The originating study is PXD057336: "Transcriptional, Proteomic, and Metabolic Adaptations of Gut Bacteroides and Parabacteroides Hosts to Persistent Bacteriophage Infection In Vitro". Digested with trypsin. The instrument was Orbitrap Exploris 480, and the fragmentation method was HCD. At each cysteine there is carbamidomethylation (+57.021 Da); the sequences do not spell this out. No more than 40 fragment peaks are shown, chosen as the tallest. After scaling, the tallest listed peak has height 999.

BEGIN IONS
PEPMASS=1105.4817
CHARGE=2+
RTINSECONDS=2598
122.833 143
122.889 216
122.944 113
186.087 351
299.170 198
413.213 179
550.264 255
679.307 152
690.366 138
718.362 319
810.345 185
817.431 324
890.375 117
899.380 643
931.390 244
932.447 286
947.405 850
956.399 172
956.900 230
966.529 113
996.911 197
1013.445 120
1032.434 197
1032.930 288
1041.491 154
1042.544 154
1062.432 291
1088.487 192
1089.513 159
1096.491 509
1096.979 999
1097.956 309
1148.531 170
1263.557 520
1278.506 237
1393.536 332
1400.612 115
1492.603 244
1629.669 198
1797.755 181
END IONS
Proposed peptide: ANINPAHVDSEDHMESNMAK
Estimated probability: 0.99
Molecular formula: C89H140N28O34S2
Theoretical neutral mass: 2208.9528 Da
Mass error: -1.8 ppm
Matched intensity: 68%
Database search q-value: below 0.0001
From protein: Elongation factor Ts (tsf, A0A415MTS2)
Protein's organism: Bacteroides intestinalis
Precursor neutral mass: 2208.949 Da
Residues whose order the peaks leave open: A1-N2, P5-A6, S10-E11, S16-N17
Explained peaks:
- b2, 186.09
- b3, 299.17
- b4, 413.21
- y5, 550.26
- y6, 679.31
- a7, 690.37
- b7, 718.36
- y7, 810.35
- b8, 817.43
- y16-H2O²⁺, 890.38
- y16²⁺, 899.38
- b17²⁺, 931.39
- y8, 947.41
- y17²⁺, 956.40
- y17²⁺ iso1, 956.90
- b18²⁺, 996.91
- b19²⁺, 1032.43
- b19²⁺ iso1, 1032.93
- y9, 1062.43
- b11, 1148.53
- b12, 1263.56
- y11, 1278.51
- y12, 1393.54
- b13, 1400.61
- y13, 1492.60
- y14, 1629.67
- y16, 1797.76